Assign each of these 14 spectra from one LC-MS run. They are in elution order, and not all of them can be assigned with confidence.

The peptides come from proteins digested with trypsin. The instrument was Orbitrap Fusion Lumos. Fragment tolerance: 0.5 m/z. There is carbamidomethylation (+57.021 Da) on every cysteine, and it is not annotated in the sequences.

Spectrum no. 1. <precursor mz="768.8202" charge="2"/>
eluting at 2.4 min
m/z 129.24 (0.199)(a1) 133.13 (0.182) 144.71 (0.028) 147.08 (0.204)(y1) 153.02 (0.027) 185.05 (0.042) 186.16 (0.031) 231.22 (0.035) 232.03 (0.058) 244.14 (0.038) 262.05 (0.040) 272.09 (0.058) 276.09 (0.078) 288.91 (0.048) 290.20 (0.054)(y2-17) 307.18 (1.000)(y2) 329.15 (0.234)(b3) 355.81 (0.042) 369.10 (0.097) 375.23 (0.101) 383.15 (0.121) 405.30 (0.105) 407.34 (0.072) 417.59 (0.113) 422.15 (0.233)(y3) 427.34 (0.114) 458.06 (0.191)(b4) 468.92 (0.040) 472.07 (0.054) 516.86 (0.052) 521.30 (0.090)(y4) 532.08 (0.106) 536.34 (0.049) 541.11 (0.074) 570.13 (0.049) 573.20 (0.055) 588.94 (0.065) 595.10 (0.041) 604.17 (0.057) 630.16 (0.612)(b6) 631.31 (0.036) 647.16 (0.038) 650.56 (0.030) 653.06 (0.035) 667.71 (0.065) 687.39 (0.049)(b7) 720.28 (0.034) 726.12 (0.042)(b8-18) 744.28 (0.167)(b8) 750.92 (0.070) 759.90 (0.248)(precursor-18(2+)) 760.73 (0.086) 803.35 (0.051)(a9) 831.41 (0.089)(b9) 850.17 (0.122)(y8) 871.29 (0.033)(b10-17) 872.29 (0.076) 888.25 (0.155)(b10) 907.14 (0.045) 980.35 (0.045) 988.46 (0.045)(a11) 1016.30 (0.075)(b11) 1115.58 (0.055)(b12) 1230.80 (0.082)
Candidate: RGDEGDGGSGQVDCK
Match probability: 99%

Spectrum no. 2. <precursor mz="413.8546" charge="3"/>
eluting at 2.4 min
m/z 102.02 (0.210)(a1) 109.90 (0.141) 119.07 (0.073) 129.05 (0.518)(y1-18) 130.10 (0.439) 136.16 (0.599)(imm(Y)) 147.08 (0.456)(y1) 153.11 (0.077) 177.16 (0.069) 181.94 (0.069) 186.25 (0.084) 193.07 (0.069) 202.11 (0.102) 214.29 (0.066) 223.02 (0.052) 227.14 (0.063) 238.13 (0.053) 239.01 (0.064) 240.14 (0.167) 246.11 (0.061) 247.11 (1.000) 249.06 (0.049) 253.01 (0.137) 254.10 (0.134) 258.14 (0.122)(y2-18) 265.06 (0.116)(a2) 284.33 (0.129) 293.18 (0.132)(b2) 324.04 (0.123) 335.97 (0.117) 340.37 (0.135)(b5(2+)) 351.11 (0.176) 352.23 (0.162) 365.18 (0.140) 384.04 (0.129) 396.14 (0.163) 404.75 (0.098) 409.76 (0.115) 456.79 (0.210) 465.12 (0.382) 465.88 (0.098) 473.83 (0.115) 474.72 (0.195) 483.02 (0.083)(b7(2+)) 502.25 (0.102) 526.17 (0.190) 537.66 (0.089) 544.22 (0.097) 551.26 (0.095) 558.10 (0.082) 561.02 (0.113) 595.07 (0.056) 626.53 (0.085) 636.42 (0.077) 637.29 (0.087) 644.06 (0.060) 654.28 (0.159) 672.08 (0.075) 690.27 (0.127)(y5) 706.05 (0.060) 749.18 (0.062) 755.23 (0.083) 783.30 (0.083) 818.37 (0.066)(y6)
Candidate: EYEQEREEK
Match probability: 99%

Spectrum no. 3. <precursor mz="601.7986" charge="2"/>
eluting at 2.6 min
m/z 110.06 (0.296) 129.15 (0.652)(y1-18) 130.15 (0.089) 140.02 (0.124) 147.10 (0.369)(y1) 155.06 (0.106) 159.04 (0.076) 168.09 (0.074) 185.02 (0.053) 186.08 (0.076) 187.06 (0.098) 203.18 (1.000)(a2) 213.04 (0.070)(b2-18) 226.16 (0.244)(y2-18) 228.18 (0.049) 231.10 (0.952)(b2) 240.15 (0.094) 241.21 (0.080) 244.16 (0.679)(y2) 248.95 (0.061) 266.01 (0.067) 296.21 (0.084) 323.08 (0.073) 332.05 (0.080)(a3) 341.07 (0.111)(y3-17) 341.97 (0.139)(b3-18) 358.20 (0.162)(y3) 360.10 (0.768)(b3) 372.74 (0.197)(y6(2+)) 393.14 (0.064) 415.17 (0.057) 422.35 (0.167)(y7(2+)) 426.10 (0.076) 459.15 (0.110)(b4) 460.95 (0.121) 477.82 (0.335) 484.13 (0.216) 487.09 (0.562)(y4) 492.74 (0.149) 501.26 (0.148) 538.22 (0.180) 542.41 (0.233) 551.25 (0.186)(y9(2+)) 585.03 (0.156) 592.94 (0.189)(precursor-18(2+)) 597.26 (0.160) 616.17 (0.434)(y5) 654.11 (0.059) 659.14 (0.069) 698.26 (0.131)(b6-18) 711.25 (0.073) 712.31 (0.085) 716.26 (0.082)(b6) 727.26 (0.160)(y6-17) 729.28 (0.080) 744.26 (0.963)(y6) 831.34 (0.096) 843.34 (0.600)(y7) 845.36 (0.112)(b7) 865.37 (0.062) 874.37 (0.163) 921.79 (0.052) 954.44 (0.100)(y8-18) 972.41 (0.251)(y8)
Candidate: TEEVKEENPK
Match probability: 99%

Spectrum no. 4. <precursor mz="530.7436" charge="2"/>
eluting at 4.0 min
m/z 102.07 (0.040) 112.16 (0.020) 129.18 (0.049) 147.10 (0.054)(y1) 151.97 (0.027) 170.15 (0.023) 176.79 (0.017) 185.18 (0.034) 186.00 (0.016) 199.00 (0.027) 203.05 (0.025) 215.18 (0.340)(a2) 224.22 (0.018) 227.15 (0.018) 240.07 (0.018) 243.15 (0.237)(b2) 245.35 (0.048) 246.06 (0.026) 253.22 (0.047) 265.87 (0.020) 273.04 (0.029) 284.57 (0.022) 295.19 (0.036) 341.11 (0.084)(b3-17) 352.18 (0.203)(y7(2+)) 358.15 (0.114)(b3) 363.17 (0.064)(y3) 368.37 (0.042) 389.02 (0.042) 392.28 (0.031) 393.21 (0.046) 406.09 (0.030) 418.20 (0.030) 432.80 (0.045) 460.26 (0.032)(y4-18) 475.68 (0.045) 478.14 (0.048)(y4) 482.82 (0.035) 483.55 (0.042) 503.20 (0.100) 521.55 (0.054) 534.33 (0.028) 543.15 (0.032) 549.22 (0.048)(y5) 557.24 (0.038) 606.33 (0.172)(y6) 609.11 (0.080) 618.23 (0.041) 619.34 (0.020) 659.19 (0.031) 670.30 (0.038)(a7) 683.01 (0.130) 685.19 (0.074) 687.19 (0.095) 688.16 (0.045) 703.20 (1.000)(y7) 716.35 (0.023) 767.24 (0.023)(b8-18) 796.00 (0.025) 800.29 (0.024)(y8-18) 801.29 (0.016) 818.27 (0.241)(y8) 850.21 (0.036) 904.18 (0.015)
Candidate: LEDPGADSEK
Match probability: 99%

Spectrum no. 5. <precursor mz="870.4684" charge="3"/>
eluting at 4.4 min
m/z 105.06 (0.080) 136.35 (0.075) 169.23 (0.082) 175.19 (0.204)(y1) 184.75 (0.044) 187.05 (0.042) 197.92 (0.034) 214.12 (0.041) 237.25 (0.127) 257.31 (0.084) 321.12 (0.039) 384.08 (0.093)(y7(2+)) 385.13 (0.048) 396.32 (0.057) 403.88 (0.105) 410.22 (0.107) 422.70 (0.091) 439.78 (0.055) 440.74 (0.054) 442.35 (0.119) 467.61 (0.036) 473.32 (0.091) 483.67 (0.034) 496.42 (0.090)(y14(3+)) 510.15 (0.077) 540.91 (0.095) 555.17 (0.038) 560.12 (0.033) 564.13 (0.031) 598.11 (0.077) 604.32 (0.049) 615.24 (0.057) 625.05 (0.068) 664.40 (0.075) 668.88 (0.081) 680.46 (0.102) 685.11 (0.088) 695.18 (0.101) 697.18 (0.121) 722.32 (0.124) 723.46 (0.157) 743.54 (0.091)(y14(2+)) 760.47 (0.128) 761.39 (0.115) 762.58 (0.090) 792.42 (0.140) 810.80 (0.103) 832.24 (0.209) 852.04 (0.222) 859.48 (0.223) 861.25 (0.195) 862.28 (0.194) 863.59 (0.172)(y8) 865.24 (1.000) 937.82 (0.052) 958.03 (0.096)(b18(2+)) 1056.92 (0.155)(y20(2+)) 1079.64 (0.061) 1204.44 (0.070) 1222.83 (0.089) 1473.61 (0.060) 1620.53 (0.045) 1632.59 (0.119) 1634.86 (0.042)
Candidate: RDPKQSLTPTHVTLTAPAQPSAHR
Match probability: 75%
Runners-up: another sequence or form 25%

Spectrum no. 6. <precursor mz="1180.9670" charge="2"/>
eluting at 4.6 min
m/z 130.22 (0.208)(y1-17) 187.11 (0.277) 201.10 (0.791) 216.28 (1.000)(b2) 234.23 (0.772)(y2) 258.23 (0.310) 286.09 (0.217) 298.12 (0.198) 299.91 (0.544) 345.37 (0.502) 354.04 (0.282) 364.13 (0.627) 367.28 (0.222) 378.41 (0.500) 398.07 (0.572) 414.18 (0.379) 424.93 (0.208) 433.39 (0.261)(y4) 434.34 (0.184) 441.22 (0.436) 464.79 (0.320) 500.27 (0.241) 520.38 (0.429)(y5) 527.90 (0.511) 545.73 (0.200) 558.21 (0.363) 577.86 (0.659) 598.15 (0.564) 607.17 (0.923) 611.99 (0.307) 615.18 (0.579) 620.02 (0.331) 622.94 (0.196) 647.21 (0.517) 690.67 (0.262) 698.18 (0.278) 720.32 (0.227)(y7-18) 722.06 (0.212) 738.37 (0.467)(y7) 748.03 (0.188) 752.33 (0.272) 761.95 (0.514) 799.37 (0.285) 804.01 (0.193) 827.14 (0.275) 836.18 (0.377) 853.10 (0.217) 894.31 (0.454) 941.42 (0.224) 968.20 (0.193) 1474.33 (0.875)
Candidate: SQNSQESTADESEDDMSSQASK
Match probability: 90%

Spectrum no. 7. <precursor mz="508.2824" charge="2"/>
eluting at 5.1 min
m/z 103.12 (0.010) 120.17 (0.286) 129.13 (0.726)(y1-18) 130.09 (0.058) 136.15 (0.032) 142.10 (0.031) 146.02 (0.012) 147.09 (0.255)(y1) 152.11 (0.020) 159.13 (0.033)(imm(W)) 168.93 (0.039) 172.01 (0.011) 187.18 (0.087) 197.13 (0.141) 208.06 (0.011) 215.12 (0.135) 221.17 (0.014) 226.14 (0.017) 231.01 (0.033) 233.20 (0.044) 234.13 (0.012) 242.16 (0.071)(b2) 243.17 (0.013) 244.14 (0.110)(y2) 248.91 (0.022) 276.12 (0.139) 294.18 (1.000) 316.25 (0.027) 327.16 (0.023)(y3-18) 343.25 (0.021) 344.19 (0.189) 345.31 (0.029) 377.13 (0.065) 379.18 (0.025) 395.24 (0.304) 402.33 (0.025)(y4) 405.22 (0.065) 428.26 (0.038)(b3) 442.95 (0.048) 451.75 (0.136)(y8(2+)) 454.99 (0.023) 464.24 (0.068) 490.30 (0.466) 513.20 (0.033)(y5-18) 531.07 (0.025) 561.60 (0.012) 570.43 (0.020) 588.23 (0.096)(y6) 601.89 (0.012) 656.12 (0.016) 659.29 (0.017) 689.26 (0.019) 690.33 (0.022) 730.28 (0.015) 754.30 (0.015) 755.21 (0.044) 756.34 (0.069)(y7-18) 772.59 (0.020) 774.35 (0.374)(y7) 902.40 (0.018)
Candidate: LKWGEGTPK
Match probability: 99%

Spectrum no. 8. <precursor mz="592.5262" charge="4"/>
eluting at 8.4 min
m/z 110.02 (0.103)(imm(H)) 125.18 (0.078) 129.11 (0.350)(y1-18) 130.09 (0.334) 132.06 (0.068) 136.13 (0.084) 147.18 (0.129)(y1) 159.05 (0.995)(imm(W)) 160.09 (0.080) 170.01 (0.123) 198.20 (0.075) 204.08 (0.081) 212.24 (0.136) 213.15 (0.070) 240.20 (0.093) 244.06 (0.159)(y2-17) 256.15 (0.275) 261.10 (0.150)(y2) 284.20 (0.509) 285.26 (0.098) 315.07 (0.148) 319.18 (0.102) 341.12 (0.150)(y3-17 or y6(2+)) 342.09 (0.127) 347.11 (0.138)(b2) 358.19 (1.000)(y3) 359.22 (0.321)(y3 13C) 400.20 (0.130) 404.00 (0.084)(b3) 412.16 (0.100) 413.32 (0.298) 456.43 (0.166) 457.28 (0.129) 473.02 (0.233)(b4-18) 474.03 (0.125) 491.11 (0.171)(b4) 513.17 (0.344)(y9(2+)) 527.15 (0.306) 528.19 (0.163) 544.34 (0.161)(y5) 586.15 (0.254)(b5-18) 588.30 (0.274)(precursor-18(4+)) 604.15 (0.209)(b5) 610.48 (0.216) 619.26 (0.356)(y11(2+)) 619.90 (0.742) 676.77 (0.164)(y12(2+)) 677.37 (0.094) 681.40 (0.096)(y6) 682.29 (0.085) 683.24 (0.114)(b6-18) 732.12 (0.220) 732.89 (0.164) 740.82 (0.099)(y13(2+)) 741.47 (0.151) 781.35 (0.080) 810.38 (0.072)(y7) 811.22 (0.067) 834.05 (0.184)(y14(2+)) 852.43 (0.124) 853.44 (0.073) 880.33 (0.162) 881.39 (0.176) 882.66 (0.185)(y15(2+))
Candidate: WCGSIPWQDPDSKEHSVPNK
Match probability: 99%

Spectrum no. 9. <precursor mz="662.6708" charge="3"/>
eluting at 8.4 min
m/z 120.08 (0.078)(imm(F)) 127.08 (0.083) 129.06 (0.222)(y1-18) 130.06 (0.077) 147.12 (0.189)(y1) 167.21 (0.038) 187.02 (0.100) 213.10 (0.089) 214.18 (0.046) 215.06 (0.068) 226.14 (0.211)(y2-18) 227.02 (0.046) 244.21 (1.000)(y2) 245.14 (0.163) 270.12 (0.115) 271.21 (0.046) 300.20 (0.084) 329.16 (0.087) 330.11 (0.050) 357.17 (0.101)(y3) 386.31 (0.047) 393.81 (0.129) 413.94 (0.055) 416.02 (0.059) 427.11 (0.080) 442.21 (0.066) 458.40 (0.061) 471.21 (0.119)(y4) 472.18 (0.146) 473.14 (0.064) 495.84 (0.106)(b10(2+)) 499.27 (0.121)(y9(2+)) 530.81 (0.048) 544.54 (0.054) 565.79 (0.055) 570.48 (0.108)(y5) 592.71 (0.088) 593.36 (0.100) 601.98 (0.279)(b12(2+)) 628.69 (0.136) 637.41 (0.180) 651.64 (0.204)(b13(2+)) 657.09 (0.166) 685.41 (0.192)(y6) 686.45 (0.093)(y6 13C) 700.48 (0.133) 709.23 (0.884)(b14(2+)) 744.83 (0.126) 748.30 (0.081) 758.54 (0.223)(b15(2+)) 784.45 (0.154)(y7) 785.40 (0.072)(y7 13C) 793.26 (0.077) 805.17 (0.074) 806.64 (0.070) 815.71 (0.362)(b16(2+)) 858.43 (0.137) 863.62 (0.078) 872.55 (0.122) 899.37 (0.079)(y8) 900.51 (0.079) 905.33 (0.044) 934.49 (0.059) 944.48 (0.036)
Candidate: ISMPGFKGDGPDVDVNLPK
Match probability: 99%

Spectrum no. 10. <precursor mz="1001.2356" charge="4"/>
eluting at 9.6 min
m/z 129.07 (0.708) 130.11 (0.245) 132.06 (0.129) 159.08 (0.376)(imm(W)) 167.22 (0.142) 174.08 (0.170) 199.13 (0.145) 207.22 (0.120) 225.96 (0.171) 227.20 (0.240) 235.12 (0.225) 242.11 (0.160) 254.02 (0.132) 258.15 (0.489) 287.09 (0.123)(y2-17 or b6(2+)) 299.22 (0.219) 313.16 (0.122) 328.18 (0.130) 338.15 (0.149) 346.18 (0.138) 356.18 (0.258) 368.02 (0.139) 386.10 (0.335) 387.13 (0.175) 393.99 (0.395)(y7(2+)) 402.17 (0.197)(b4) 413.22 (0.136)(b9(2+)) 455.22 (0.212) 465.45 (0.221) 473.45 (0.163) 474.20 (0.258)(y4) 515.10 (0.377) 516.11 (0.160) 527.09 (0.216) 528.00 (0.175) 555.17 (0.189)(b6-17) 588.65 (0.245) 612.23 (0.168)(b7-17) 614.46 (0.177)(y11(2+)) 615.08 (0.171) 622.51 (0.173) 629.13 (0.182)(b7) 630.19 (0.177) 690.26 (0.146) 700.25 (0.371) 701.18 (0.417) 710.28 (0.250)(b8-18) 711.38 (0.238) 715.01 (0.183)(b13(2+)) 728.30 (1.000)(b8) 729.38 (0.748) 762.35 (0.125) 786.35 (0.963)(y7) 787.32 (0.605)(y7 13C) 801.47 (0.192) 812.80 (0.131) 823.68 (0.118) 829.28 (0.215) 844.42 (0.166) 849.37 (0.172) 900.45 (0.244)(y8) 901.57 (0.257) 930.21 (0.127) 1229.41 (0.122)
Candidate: KATTVAGVPCQEWAAQEPHQHSIFTPETNPQSGLER
Match probability: 90%

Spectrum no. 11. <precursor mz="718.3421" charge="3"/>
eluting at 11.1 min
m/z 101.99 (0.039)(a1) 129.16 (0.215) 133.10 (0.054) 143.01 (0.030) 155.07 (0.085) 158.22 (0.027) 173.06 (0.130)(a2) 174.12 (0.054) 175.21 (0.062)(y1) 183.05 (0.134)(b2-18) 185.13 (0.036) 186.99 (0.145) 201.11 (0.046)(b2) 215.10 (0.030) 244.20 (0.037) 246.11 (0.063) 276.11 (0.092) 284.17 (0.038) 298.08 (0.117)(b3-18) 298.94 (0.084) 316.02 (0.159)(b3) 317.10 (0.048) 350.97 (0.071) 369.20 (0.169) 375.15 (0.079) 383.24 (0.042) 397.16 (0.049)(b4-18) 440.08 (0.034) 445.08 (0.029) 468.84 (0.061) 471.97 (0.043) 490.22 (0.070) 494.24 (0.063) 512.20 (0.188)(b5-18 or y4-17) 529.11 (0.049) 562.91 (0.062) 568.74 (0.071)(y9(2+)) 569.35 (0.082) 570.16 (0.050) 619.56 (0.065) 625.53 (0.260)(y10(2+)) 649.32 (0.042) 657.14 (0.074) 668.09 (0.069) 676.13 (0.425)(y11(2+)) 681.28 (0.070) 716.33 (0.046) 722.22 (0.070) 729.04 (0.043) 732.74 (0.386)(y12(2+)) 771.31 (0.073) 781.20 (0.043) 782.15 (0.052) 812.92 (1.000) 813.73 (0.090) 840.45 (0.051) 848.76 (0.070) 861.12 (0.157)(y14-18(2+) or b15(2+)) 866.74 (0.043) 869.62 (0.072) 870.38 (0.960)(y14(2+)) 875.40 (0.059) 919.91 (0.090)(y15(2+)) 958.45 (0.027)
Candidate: EADVDCLTLGQYMQPTRR
Match probability: 99%

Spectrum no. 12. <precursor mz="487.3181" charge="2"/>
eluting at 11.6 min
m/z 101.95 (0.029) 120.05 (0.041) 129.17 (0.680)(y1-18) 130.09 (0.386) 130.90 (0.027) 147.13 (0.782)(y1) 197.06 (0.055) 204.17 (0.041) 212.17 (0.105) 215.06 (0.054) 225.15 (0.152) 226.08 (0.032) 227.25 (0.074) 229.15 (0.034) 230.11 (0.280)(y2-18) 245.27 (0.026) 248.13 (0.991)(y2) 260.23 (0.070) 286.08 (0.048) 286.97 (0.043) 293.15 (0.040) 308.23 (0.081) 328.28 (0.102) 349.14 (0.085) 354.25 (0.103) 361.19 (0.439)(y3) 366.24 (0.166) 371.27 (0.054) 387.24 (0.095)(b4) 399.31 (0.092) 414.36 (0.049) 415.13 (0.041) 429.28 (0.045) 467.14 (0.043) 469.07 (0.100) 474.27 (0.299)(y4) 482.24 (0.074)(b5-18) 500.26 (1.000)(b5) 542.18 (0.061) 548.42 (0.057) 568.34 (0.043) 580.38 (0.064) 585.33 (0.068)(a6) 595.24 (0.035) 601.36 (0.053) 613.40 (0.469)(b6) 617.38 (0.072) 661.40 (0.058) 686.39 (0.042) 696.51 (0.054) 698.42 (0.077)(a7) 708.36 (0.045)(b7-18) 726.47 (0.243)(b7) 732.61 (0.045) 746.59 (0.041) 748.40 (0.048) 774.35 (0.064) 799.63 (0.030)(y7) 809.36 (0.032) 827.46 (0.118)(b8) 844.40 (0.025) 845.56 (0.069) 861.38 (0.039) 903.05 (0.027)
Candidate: SSVILILTK
Match probability: 98%

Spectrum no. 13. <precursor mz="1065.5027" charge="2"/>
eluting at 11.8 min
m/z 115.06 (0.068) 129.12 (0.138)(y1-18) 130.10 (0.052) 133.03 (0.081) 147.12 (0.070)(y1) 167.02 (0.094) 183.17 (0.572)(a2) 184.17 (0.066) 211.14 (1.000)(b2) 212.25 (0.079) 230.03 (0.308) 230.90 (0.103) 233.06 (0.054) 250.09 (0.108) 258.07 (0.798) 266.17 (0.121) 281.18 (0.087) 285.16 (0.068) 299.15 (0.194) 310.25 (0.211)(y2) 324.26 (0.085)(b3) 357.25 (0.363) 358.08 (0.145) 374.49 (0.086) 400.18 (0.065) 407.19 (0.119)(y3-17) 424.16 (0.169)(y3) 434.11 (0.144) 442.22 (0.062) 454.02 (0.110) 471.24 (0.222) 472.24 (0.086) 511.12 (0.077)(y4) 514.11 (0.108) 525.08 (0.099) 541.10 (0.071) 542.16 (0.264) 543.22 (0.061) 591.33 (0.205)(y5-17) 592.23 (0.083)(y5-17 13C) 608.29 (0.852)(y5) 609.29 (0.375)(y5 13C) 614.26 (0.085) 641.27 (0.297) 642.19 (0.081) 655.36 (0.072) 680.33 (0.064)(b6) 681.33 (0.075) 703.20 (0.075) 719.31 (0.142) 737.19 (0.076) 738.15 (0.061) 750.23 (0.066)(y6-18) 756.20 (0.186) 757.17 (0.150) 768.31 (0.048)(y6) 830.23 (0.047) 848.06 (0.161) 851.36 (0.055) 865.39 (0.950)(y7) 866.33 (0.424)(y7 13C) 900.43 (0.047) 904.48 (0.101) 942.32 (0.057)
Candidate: IPIPCVNAVDGEPCPSNYK
Match probability: 99%

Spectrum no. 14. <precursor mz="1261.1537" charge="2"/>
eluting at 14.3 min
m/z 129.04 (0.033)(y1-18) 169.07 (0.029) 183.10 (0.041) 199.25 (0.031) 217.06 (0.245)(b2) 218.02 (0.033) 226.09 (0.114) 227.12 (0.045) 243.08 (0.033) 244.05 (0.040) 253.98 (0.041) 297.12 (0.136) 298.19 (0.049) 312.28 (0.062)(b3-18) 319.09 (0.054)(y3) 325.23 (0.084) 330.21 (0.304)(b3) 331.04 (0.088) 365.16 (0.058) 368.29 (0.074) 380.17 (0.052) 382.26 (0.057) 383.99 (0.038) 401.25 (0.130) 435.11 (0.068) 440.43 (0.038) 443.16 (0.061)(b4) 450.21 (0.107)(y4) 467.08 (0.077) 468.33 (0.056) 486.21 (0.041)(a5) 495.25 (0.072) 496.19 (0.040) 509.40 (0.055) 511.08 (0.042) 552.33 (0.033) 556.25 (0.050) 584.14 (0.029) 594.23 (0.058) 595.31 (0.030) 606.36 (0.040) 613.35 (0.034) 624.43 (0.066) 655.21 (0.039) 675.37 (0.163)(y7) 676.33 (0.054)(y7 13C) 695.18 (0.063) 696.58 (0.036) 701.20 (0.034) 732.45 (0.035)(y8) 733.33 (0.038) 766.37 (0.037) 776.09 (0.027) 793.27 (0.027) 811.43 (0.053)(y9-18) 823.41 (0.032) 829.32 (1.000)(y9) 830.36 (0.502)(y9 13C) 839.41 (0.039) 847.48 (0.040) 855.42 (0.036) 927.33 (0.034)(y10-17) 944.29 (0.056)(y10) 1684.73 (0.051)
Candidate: SEILAPAGVGLEAAGLQDPGPGAMTAK
Match probability: 90%